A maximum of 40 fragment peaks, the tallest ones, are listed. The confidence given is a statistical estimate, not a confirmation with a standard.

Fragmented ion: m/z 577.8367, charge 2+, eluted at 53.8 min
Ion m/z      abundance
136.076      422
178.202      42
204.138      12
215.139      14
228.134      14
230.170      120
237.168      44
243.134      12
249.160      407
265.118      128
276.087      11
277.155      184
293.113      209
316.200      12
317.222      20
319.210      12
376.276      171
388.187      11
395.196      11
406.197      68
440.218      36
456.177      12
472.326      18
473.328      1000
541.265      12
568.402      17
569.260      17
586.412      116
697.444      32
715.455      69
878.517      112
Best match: YIYELPK(tmt), probability 99%
Calculated monoisotopic mass: 1153.6586 Da; Intensity explained: 94%; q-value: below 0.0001; Protein match: UDP-glucuronosyltransferase (Ugt2b34, Q8K154); Residues: 99-105; Organism: Mus musculus; Neutral mass: 1153.659 Da
Ions assigned:
- 473.33: y2
- 136.08: Y immonium
- 249.16: a2
- 293.11: int(YE)
- 277.16: b2
- 376.28: y1
- 265.12: int(YE-CO)
- 230.17: whole tag
- 586.41: y3
- 878.52: y5
- 715.46: y4
- 406.20: int(IYE)
- 440.22: b3
- 697.44: y4-H2O
- 568.40: y3-H2O
- 569.26: b4
- 215.14: int(EL-CO)
- 243.13: int(EL)
- 541.27: a4
- 388.19: int(IYE-H2O)

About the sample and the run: The sample originates from Mus musculus. Sample conditions: run type: fraction series; material: liver; genotype: Hlcs floxed; time: 24 h fasted; tmt mix: eGFP-injected control and iCre-injected Hlcs liver knockout; fraction: 13. The sample was digested using trypsin. Spectra were recorded on Orbitrap Fusion Lumos using HCD fragmentation.